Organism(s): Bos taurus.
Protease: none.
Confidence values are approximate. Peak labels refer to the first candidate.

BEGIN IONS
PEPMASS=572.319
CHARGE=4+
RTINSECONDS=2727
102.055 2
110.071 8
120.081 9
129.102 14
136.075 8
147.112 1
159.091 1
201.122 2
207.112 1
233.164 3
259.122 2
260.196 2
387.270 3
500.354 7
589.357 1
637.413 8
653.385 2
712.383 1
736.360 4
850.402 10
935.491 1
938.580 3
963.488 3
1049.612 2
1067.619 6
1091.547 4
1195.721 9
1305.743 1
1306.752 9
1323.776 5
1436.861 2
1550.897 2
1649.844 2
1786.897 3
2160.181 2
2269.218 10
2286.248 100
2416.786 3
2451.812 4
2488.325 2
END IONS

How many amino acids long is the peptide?
The peptide has 19 residues.

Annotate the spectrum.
{"387.270": "y3 +VLR", "500.354": "y4 +L", "637.413": "y5 +H", "938.580": "y8 +STL", "1067.619": "y9 +E", "1195.721": "y10 +K", "1323.776": "y11 +Q", "1436.861": "y12 +I", "1550.897": "y13 +N", "736.360": "b6", "850.402": "b7 +N", "963.488": "b8 +I", "1091.547": "b9 +Q", "1649.844": "b14", "1786.897": "b15 +H", "1049.612": "y9-H2O", "589.357": "y10-H2O 2+", "1306.752": "y11-NH3", "653.385": "y11-H2O 2+", "935.491": "a8", "2286.248": "parent", "102.055": "immonium E", "110.071": "immonium H", "136.075": "immonium Y"}

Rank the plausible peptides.
RTLSDYNIQKESTLHLVLR
Est. probability: 0.99
Not ruled out: none found

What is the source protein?
Ubiquitin-ribosomal protein eL40 fusion protein (UBA52, P63048), residues 54 to 72; it is shared, with other genes numbering 4.

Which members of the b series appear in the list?
b6, b7, b8, b9, b14 and b15.